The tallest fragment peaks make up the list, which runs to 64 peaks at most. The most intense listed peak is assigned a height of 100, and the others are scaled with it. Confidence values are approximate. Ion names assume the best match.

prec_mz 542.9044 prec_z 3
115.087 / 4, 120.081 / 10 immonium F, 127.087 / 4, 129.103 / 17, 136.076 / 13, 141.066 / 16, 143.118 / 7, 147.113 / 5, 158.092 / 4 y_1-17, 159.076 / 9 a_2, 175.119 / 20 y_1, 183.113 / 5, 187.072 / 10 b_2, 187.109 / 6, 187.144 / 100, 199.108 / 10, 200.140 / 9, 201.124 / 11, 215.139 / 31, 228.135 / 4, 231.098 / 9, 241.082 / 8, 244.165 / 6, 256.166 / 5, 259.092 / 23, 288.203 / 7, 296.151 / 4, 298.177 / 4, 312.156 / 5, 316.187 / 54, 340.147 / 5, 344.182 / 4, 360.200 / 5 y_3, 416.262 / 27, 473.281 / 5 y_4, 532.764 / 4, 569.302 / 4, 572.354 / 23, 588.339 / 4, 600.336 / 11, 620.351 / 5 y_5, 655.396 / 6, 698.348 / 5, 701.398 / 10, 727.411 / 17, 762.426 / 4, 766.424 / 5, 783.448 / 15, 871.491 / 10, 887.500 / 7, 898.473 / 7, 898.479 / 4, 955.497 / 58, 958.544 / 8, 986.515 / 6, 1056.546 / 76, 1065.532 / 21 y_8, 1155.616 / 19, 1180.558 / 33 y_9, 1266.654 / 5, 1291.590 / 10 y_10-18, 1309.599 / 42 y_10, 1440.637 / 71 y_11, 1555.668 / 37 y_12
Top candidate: ADMEDREC[Carbamidomethyl]FLNAR
Estimated confidence: 99%
Other contenders: none close
Monoisotopic mass: 1625.6926 Da
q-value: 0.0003
Species: Enterobacter cloacae
Order not shown by the fragments: R6-C8, N11-A12

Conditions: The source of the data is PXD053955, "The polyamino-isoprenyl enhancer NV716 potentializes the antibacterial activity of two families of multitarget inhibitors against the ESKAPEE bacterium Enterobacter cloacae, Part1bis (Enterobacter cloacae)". This one is from Enterobacter cloacae. Conditions of this sample: strain: ATCC 23355; material: cell lysate; extract: streptavidin enrichment of click-labelled proteins. The proteins underwent trypsin digestion. Acquired on Q Exactive Plus. Processing: isotope clusters collapsed and converted to charge 1; other peaks left as measured.